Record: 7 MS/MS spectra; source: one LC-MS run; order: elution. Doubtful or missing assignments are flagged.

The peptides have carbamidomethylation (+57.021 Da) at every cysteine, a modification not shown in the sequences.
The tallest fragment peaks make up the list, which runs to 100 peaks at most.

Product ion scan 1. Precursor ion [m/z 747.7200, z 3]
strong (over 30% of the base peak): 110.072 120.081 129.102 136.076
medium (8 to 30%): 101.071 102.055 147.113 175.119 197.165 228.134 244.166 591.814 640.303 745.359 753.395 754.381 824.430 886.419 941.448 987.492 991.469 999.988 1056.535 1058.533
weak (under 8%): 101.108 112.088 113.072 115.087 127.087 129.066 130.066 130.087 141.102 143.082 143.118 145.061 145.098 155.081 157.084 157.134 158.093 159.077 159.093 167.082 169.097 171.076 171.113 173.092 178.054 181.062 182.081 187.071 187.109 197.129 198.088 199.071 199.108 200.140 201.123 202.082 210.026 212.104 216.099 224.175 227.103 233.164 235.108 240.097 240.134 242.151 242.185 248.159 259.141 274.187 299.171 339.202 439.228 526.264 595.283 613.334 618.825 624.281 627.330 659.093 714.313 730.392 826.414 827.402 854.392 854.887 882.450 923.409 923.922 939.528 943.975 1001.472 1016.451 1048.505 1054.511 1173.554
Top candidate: KLNIARNEQDAYAINSYTR isolated at M+1
Confidence: 90%
Runners-up: none
PTMs: none
Calculated monoisotopic mass: 2239.1345 Da
Bond coverage: 13 of 18
Protein: Acetyl-CoA acetyltransferase, mitochondrial (ACAT1, P24752)
Observed mass: 2240.138 Da (M+1 peak)
Identified fragments: 136.08 Y immonium, 999.99 y17 2+, 824.43 y7, 175.12 y1, 640.30 y5, 1058.53 y9, 1056.54 y18 2+, 753.40 y6, 987.49 y8, 101.07 Q immonium, 102.06 E immonium, 886.42 y15 2+, 591.81 b10 2+, 991.47 y17-NH3 2+, 158.09 y1-NH3, 1173.55 y10, 526.26 y4, 224.18 b2-H2O, 112.09 R-NH3 immonium, 627.33 b11 2+, 439.23 y3, 101.11 a1, 242.19 b2, 618.83 b11-NH3 2+, 939.53 b8, 299.17 internal NIA, 259.14 y2-NH3, 339.20 b3-NH3

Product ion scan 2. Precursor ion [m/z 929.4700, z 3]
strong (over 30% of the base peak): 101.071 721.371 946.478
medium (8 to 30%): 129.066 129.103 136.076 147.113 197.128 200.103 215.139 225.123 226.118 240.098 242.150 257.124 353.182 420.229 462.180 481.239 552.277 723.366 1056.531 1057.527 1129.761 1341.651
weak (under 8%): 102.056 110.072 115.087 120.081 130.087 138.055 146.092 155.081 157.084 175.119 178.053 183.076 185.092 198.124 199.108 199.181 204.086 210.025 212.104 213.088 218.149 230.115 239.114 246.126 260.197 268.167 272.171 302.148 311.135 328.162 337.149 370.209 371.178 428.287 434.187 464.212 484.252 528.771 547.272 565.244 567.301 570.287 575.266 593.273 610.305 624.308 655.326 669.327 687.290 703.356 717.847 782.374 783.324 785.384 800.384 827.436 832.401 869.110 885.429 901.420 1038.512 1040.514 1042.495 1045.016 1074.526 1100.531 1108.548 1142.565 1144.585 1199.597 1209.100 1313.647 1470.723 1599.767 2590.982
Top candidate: ELQQAQTTRPESTQ[+0.9840]IQPQPGFCIK
Confidence: 75%
Runners-up: ELQQAQTTRPESTQIQPQPGFCIK isolated at M+1, probability 15%
Either deamidation, or the instrument picked a heavier isotope.
Protein: PIH1 domain-containing protein 1 (PIH1D1, Q9NWS0)
Observed mass: 2785.388 Da
Identified fragments for the first candidate: 721.37 y6, 946.48 y8, 101.07 Q immonium, 215.14 a2, 353.18 b3-H2O, 129.10 y1-H2O, 1057.53 y9-NH3, 226.12 internal QP, 462.18 internal PGFC, 225.12 b2-H2O, 420.23 y3, 242.15 internal LQ, 257.12 internal QQ, 147.11 y1, 200.10 internal QA, 1056.53 b9, 481.24 b4-H2O, 552.28 b5-H2O, 832.40 y7-NH3, 370.21 internal LQQ, 1100.53 y19-NH3 2+, 302.15 internal PGF, 155.08 internal PG, 120.08 F immonium, 1199.60 y21-H2O 2+, 687.29 internal PQPGFC, 130.09 y1-NH3, 198.12 internal QP-CO, 575.27 internal PGFCI, 1144.59 y20 2+, 570.29 b5, 800.38 b14 2+, 260.20 y2, 567.30 y4, 102.06 a1, 328.16 internal QQA, 1038.51 b9-H2O, 1074.53 y9, 212.10 internal QT-H2O, 230.12 internal QT, 484.25 internal TRPE, 1045.02 y18 2+, 624.31 y5, 1470.72 b13, 1599.77 b14, 782.37 b7-NH3, 528.77 b9 2+

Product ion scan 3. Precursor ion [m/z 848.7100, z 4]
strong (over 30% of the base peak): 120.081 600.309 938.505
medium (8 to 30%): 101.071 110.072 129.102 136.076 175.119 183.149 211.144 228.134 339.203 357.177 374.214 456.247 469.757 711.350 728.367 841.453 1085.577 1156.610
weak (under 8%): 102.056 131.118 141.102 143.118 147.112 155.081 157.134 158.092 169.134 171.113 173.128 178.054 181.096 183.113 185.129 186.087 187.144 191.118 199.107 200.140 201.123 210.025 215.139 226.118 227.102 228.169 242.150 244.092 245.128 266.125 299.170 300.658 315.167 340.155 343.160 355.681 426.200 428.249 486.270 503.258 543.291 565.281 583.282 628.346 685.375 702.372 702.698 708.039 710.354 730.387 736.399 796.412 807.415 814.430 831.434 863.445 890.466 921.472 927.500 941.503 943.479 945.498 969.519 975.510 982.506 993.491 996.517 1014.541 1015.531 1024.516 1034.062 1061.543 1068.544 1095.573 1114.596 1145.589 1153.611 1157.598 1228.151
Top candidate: INEVKTEISVESKHQTLQGLAFPLQPEAQR isolated at M+1
Confidence: 90%
Runners-up: none
PTMs: none
Calculated monoisotopic mass: 3389.7943 Da
Bond coverage: 15 of 29
Protein: Twinfilin-2 (TWF2, Q6IBS0)
Observed mass: 3390.811 Da (M+1 peak)
Identified fragments: 938.51 y8, 600.31 y5, 120.08 F immonium, 357.18 b3, 728.37 y6, 183.15 internal PL-CO, 339.20 internal PLQ, 228.13 b2, 1085.58 y9, 841.45 y7, 374.21 y3, 175.12 y1, 211.14 internal PL, 101.07 Q immonium, 469.76 y8 2+, 1156.61 y10, 110.07 H immonium, 456.25 b4, 244.09 internal NE, 300.66 y5 2+, 355.68 y6-H2O 2+, 242.15 internal LQ, 102.06 E immonium, 583.28 y5-NH3, 814.43 b7, 228.17 internal VK, 299.17 internal LQG, 543.29 y9 2+, 226.12 internal QP, 183.11 internal IS-H2O, 143.12 internal GL-CO, 1153.61 b21 2+, 1014.54 b9, 201.12 internal IS, 343.16 internal NEV, 171.11 internal GL, 227.10 internal PE, 710.35 y6-H2O, 428.25 a4, 890.47 y16-NH3 2+, 503.26 y4, 186.09 internal QG, 426.20 internal QPEA, 921.47 y8-NH3, 200.14 a2, 173.13 internal IS-CO, 215.14 internal TL, 796.41 b7-H2O, 245.13 internal FP, 157.13 internal LA-CO, 708.04 b19 3+, 187.14 internal TL-CO, 185.13 internal LA, 486.27 internal FPLQ, 158.09 y1-NH3, 199.11 internal PE-CO, 1068.54 y9-NH3, 266.13 internal HQ

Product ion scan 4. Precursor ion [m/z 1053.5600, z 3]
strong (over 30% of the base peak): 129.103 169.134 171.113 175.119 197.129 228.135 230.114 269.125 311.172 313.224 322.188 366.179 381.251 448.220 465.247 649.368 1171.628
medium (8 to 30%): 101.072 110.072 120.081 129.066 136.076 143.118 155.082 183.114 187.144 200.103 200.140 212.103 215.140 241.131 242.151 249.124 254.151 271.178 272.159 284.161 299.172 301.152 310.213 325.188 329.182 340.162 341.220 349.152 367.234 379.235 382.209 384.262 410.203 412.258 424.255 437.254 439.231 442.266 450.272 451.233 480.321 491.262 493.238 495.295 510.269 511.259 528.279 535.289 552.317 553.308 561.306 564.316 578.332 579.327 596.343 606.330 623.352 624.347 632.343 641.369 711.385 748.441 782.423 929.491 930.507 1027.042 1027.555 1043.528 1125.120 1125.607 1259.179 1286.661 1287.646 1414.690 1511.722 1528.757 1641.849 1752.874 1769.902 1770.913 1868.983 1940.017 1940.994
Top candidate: LGGLTQAPGNPVLAVQINQDKNFAFLEFR isolated at M+1
Confidence: 55%
Runners-up: LGGLTQAPGN[+0.9840]PVLAVQINQDKNFAFLEFR, probability 30%; none of these, probability 15%
Either deamidation, or the instrument picked a heavier isotope.
Protein: Splicing factor U2AF 65 kDa subunit (U2AF2, P26368)
Observed mass: 3157.658 Da (M+1 peak)
Identified fragments for the first candidate: 269.13 internal PGN, 228.14 b3, 311.17 internal NPV, 313.22 a4, 322.19 y2, 381.25 internal PVLA, 171.11 b2, 175.12 y1, 1171.63 y9, 465.25 y7 2+, 366.18 internal PGNP, 1528.76 y12, 578.33 internal PGNPVL, 1770.91 y14 13C, 310.21 internal PVL, 120.08 F immonium, 1259.18 y22 2+, 254.15 internal GLT-H2O, 329.18 internal GGLT, 711.39 y5, 782.42 y6, 1641.85 y13, 424.26 b5-H2O, 143.12 a2, 301.15 internal TQA, 340.16 internal APGN, 1043.53 y8, 623.35 b7-H2O, 929.49 y7, 299.17 internal AVQ, 1769.90 y14, 1286.66 y10, 451.23 y3, 564.32 y4, 1125.12 y19 2+, 1940.02 y16, 101.07 Q immonium, 1868.98 y15, 1752.87 y14-NH3, 624.35 b7-NH3, 480.32 internal PVLAV, 552.32 b6-H2O, 641.37 b7, 341.22 b4, 412.26 internal LAVQ, 200.14 a3, 272.16 internal GLT, 442.27 b5, 553.31 b6-NH3, 1027.04 y17 2+, 1511.72 y12-NH3

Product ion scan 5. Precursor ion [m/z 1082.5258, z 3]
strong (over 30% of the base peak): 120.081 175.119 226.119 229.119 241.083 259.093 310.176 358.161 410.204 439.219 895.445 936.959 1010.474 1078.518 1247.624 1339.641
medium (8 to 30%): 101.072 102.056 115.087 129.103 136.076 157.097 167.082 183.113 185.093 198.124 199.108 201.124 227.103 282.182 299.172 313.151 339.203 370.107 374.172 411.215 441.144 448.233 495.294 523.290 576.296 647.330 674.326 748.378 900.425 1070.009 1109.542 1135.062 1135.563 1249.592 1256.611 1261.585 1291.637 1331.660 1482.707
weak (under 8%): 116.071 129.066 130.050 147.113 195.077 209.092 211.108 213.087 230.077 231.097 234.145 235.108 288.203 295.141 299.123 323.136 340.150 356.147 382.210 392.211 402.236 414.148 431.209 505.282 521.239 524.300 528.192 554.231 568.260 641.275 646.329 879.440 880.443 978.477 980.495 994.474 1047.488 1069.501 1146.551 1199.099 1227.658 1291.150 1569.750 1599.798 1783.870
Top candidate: [-17.0265]-QVVEEPSPQLPADRFSPEFVDFTAQCLR
Confidence: 99%
Runners-up: none
PTMs: cyclisation to pyroglutamate on the N-terminus
Calculated monoisotopic mass: 3244.5499 Da
Bond coverage: 22 of 27
Protein: Dual specificity mitogen-activated protein kinase kinase 3 (MAP2K3, P46734)
Observed mass: 3244.556 Da
Identified fragments: 229.12 internal VE, 1078.52 y18 2+, 226.12 internal PQ, 895.45 y7, 259.09 internal EE, 310.18 b3, 1010.47 y8, 241.08 internal EE-H2O, 358.16 internal VEE, 175.12 y1, 1247.62 y21 2+, 936.96 y15 2+, 410.20 internal PSPQ, 120.08 F immonium, 439.22 b4, 339.20 internal PQL, 748.38 y6, 282.18 a3, 647.33 y5, 1135.56 y19 2+ 13C, 227.10 internal EP, 102.06 E immonium, 157.10 internal PS-CO, 201.12 internal VE-CO, 523.29 internal PSPQL, 1109.54 y9, 185.09 internal PS, 1482.71 y12, 1135.06 y19 2+, 576.30 y4, 1256.61 y10, 448.23 y3, 374.17 internal PEF, 198.12 internal PQ-CO, 199.11 internal EP-CO, 101.07 Q immonium, 674.33 internal PADRFS, 313.15 internal SPQ, 183.11 a2, 167.08 internal PS-H2O, 1070.01 y18-NH3 2+, 1249.59 b22 2+, 568.26 b5, 994.47 y16 2+, 288.20 y2, 231.10 internal EE-CO, 1569.75 y13, 431.21 y3-NH3, 340.15 internal VEE-H2O, 209.09 internal EP-H2O, 211.11 b2, 295.14 internal SPQ-H2O, 235.11 internal FS, 356.15 internal EEP, 1199.10 y20 2+, 1069.50 y18-H2O 2+

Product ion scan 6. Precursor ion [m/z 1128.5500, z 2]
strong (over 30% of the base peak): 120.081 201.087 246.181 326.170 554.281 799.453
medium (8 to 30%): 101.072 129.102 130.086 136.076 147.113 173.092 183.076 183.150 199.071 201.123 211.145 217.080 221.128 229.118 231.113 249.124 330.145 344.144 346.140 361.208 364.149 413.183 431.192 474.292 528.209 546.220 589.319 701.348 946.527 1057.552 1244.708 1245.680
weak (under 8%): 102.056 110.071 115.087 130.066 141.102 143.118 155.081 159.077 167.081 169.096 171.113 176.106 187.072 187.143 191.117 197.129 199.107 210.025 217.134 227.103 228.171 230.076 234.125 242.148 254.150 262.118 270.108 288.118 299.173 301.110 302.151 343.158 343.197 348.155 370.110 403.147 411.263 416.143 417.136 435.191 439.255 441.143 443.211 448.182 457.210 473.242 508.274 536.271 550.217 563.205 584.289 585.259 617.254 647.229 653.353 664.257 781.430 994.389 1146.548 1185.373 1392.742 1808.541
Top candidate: EAFTDADNFGIQFPLDLDVK isolated at M+1
Confidence: 85%
Runners-up: none of these, probability 15%
PTMs: none
Calculated monoisotopic mass: 2254.0794 Da
Bond coverage: 9 of 19
Protein: Phospholipid scramblase 1 (PLSCR1, O15162)
Observed mass: 2255.085 Da (M+1 peak)
Identified fragments: 120.08 F immonium, 799.45 y7, 554.28 internal PLDLD, 326.17 internal PLD, 246.18 y2, 201.09 b2, 147.11 y1, 129.10 y1-H2O, 946.53 y8, 474.29 y4, 589.32 y5, 361.21 y3, 130.09 y1-NH3, 183.15 internal PL-CO, 217.08 internal TD, 1057.55 y9-NH3, 183.08 b2-H2O, 344.14 internal DLD, 211.15 internal PL, 173.09 a2, 330.15 b3-H2O, 229.12 internal LD, 231.11 internal FT-H2O, 201.12 internal LD-CO, 101.07 Q immonium, 346.14 internal FTD-H2O, 431.19 b4-H2O, 546.22 b5-H2O, 221.13 internal FT-CO, 249.12 internal FT, 199.07 internal TD-H2O, 364.15 internal FTD, 348.16 b3, 653.35 internal PLDLDV, 439.26 internal PLDL, 299.17 internal GIQ, 143.12 internal GI-CO, 403.15 internal TDAD, 288.12 internal TDA, 187.07 internal DA, 473.24 internal FPLD, 435.19 internal AFTD, 242.15 internal IQ, 617.25 b6-H2O, 228.17 y2-H2O, 416.14 internal DADN, 102.06 a1, 270.11 internal TDA-H2O, 171.11 internal GI, 443.21 internal DLDV, 448.18 internal ADNF, 262.12 internal NF, 230.08 internal DN, 343.20 y3-H2O, 159.08 internal DA-CO, 234.13 internal NF-CO

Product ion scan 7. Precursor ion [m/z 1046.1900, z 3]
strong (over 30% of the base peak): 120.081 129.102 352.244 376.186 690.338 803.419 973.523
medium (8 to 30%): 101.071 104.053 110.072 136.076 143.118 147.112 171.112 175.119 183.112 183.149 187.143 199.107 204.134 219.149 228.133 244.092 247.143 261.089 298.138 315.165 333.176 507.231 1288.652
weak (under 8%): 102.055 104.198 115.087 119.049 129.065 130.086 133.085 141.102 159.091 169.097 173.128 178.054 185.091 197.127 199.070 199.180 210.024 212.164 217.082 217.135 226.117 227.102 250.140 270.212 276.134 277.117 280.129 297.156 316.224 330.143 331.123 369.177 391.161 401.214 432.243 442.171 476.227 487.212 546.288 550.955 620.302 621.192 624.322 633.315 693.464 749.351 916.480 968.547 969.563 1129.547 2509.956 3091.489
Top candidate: VFEMIESQDPTMIGVAVDTVGILGSNVEGK isolated at M+1
Confidence: 85%
Runners-up: VFEMIESQ[+0.9840]DPTMIGVAVDTVGILGSNVEGK, probability 5%
Either deamidation, or the instrument picked a heavier isotope.
PTMs: none
Calculated monoisotopic mass: 3134.5516 Da
Bond coverage: 15 of 29
Protein: 26S proteasome non-ATPase regulatory subunit 5 (PSMD5, Q16401)
Observed mass: 3135.548 Da (M+1 peak)
Identified fragments for the first candidate: 120.08 F immonium, 129.10 y1-H2O, 690.34 y7, 973.52 y10, 376.19 b3, 803.42 y8, 315.17 y3-H2O, 247.14 b2, 204.13 y2, 219.15 a2, 143.12 internal IG-CO, 147.11 y1, 104.05 M immonium, 171.11 internal IG, 507.23 b4, 228.13 internal GVA, 333.18 y3, 244.09 internal QD, 1288.65 y13, 199.11 internal PT, 101.07 Q immonium, 261.09 internal EM, 277.12 internal FE, 633.32 y6, 432.24 y4, 749.35 b6, 199.07 internal ES-H2O, 620.30 b5, 102.06 E immonium, 546.29 y5, 130.09 y1-NH3, 331.12 internal SQD, 217.08 internal ES

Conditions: Sample from Homo sapiens. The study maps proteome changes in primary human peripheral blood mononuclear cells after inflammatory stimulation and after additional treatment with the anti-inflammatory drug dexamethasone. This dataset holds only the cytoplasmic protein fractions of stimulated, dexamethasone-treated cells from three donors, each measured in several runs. Conditions of this sample: material: peripheral blood mononuclear cells; treatment: inflammatory stimulation plus dexamethasone; extract: cytoplasmic proteins. Digest: trypsin. Method used for fragmentation: HCD.